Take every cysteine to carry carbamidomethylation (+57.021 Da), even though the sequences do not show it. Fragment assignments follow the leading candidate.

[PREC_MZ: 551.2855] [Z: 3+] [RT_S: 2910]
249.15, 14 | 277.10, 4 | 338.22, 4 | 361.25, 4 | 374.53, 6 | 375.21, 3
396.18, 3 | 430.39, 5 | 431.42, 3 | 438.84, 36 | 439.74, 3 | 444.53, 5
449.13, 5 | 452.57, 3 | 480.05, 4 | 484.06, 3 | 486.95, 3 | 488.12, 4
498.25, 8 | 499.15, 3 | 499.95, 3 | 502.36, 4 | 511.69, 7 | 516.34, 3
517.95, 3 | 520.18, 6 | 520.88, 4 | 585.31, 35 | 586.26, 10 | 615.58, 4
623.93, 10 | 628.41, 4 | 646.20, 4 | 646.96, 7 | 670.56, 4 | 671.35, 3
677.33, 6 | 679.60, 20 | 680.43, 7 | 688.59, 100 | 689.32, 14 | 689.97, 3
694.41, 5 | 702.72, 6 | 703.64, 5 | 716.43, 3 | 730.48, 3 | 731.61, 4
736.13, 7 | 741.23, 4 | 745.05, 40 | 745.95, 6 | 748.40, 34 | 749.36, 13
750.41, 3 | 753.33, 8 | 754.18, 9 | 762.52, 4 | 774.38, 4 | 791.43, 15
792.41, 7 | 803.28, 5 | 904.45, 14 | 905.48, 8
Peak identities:
361.25: y(3) +ITK
498.25: y(4) +H
585.31: y(5) +S
748.40: y(6) +Y
623.93: y(10)++
688.59: y(11)++ +E
745.05: y(12)++ +L
277.10: b(2) +YL
677.33: b(5) +ERD
791.43: b(6) +N
396.18: b(6)++
904.45: b(7) +L
753.33: b(12)++
679.60: y(11)-H2O++
249.15: a(2)
499.15: y(4) isotope
586.26: y(5) isotope
749.36: y(6) isotope
792.41: b(6) isotope
905.48: b(7) isotope
Putative peptide: YLERDNLYSHITK
Chance of being right: 99%
Close rivals: none
Monoisotopic mass: 1650.8366 Da; Bond coverage: 10 of 12; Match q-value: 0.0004; From protein: ATPase dynein-related AAA domain-containing protein (mhp696, Q5ZZL2); Organism: Mesomycoplasma hyopneumoniae; Precursor neutral mass: 1650.835 Da

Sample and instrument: Organisms in this study: Mesomycoplasma hyopneumoniae 232 and Mycoplasma feriruminatoris. Washed cell pellets lysed in urea or SDS (FASP) buffer, reduced, alkylated, digested with Lys-C then trypsin, C18 desalted; nanoLC C18 120 min gradient on LTQ-Orbitrap Velos Pro, positive DDA top-20 CID. Digested with trypsin. The instrument was LTQ Orbitrap Velos, and the fragmentation method was CID. Fragment masses are of low resolution, good to about 0.5 m/z.